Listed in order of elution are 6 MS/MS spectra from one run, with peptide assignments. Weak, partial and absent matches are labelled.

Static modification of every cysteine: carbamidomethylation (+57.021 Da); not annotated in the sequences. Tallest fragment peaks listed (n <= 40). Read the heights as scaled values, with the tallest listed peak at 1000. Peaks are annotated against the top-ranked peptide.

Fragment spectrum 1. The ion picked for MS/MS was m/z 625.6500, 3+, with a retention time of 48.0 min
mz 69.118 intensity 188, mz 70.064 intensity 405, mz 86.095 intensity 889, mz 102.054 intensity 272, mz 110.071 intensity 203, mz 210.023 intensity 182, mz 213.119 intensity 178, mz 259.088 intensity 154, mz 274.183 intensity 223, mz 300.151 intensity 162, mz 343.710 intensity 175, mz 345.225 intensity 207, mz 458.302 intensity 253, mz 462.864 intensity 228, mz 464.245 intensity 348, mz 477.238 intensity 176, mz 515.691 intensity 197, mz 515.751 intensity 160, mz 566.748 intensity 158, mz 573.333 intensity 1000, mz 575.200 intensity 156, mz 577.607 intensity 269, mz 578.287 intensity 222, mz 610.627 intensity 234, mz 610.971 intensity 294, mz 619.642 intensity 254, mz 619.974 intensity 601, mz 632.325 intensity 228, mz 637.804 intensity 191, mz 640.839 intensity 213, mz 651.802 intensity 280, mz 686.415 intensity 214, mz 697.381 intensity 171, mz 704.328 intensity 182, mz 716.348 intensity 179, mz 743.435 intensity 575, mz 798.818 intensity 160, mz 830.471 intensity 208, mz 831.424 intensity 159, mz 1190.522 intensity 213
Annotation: nothing assigned
Possible peptides: not identified

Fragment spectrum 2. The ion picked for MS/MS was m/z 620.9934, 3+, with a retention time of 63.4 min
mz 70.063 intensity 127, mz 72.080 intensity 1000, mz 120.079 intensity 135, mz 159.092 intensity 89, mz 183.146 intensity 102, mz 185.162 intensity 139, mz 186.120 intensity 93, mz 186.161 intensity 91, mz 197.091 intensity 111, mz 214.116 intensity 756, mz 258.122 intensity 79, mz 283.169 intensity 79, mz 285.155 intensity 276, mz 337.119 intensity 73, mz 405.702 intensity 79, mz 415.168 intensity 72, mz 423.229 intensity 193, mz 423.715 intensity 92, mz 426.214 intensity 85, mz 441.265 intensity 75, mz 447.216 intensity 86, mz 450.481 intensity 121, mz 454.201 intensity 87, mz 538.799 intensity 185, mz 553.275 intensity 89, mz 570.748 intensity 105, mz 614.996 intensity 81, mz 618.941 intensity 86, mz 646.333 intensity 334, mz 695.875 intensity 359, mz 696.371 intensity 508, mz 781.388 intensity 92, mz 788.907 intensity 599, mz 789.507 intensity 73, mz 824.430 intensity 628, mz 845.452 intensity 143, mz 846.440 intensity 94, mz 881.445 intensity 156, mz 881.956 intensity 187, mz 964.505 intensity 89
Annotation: nothing assigned
Possible peptides: no reliable match

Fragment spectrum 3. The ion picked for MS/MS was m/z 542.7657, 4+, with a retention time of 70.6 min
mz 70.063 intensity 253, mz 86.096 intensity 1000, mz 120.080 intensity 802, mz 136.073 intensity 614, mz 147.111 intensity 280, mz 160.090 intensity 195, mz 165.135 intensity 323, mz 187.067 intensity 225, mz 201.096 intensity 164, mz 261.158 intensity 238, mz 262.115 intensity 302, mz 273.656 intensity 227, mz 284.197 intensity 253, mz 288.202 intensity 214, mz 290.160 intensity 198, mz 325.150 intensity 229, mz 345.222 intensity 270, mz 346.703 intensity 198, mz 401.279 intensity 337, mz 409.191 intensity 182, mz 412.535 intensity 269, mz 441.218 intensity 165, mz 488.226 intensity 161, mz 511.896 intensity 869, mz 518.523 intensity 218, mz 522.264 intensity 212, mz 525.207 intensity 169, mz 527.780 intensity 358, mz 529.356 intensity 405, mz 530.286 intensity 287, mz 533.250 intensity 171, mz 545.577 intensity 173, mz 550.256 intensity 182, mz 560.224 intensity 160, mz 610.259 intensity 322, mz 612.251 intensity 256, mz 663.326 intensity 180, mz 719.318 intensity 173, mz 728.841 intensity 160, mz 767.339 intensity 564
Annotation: nothing assigned
Possible peptides: no confident match

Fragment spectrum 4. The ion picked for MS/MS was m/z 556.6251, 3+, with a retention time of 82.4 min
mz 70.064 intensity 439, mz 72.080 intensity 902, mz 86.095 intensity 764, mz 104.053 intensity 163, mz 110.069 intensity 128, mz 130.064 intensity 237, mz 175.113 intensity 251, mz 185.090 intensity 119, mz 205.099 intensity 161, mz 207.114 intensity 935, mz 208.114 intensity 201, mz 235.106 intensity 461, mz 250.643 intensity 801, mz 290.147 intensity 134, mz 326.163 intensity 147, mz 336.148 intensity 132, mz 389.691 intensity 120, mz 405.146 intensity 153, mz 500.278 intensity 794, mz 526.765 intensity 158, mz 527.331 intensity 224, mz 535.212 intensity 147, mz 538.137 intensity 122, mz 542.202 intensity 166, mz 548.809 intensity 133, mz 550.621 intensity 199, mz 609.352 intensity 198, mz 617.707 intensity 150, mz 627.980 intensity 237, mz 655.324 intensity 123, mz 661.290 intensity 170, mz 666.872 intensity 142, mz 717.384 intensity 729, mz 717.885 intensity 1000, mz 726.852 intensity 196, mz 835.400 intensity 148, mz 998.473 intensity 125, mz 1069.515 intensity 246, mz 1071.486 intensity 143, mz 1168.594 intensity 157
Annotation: nothing assigned
Possible peptides: unknown

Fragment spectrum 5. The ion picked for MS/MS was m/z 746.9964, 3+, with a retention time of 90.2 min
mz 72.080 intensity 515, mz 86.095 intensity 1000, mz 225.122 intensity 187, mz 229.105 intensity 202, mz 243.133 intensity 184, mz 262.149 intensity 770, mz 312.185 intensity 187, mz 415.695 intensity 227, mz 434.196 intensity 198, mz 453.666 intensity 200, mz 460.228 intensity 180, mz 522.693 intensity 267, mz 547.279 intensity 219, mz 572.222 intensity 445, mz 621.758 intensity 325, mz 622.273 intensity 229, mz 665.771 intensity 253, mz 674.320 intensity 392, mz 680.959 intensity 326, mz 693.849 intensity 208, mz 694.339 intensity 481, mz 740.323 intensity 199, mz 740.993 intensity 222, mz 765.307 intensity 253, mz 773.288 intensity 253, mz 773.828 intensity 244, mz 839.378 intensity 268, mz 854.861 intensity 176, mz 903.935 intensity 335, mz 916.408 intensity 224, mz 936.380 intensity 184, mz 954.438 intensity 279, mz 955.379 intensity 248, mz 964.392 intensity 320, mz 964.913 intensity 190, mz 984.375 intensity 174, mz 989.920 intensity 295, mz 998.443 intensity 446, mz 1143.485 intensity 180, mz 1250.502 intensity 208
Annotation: nothing assigned
Possible peptides: no peptide assigned

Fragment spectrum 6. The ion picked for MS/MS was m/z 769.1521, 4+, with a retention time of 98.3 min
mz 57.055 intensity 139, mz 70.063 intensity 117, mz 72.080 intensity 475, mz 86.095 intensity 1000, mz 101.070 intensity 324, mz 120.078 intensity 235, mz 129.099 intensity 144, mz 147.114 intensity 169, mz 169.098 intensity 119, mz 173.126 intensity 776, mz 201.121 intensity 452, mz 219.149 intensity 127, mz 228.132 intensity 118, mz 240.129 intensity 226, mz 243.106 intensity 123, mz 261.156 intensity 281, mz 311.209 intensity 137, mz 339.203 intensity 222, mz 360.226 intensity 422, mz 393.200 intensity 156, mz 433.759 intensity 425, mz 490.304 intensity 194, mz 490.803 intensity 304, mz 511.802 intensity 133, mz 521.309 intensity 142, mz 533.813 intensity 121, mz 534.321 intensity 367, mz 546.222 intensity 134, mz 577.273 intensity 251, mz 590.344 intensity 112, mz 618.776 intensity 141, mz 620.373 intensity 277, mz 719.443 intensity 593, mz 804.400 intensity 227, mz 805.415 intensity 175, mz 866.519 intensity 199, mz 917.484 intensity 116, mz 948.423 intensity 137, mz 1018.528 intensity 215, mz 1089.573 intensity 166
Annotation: nothing assigned
Possible peptides: no confident match

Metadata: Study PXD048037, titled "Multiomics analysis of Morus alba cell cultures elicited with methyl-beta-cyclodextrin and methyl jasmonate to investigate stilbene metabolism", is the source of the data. Sample organism: Morus alba. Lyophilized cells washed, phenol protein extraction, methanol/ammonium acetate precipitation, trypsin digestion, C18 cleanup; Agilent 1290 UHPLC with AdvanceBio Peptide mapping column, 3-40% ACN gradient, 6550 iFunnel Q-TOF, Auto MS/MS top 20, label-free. Recorded for this sample: material: suspension culture cells; extract: total protein, phenol extraction, tryptic digest. The protease used was trypsin. Instrument = 6550 iFunnel Q-TOF LC/MS; fragmentation = CID.